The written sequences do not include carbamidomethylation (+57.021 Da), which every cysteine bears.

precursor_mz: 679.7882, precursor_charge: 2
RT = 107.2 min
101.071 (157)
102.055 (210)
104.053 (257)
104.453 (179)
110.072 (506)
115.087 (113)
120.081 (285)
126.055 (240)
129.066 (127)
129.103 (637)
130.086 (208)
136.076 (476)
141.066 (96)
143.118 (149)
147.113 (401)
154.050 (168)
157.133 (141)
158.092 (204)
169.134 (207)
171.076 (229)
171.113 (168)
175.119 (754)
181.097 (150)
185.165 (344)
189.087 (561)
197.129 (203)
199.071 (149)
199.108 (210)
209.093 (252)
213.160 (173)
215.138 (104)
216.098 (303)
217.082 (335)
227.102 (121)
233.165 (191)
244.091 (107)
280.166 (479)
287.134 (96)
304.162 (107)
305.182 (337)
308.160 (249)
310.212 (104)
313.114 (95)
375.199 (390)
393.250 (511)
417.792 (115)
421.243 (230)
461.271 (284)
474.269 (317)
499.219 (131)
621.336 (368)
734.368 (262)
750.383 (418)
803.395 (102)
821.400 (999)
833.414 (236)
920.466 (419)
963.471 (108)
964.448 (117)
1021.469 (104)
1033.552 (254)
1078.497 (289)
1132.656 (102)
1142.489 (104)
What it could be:
* SEGGM(ox)MEFVAER 50%
* SEGGMM(ox)EFVAER 50%
Protein: DNA-directed RNA polymerase subunit beta (rpoB, Q7WRD9)
Protein's organism: Bordetella bronchiseptica
Precursor neutral mass: 1357.562 Da
Fragment matches for the leading candidate:
101.071 (157) unknown
102.055 (210) imm. E
104.053 (257) imm. M
104.453 (179) unknown
110.072 (506) unknown
115.087 (113) unknown
120.081 (285) imm. F
126.055 (240) unknown
129.066 (127) unknown
129.103 (637) unknown
130.086 (208) unknown
136.076 (476) unknown
141.066 (96) unknown
143.118 (149) unknown
147.113 (401) unknown
154.050 (168) unknown
157.133 (141) unknown
158.092 (204) y1-NH3
169.134 (207) unknown
171.076 (229) unknown
171.113 (168) unknown
175.119 (754) y1
181.097 (150) unknown
185.165 (344) unknown
189.087 (561) a2
197.129 (203) unknown
199.071 (149) b2-H2O
199.108 (210) unknown
209.093 (252) unknown
213.160 (173) unknown
215.138 (104) unknown
216.098 (303) unknown
217.082 (335) b2
227.102 (121) unknown
233.165 (191) unknown
244.091 (107) int(EGG)
280.166 (479) unknown
287.134 (96) y2-NH3
304.162 (107) y2
305.182 (337) unknown
308.160 (249) unknown
310.212 (104) unknown
313.114 (95) b4-H2O
375.199 (390) y3
393.250 (511) unknown
417.792 (115) unknown
421.243 (230) unknown
461.271 (284) unknown
474.269 (317) y4
499.219 (131) unknown
621.336 (368) y5
734.368 (262) unknown
750.383 (418) y6
803.395 (102) unknown
821.400 (999) unknown
833.414 (236) unknown
920.466 (419) unknown
963.471 (108) unknown
964.448 (117) unknown
1021.469 (104) unknown
1033.552 (254) unknown
1078.497 (289) y10-CH4SO
1132.656 (102) unknown
1142.489 (104) y10

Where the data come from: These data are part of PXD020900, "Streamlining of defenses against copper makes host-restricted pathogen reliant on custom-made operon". Species: Bordetella bronchiseptica. Sample conditions: material: cells; medium: Stainer-Scholte medium. The enzyme used for digestion was trypsin. Recorded on Q Exactive.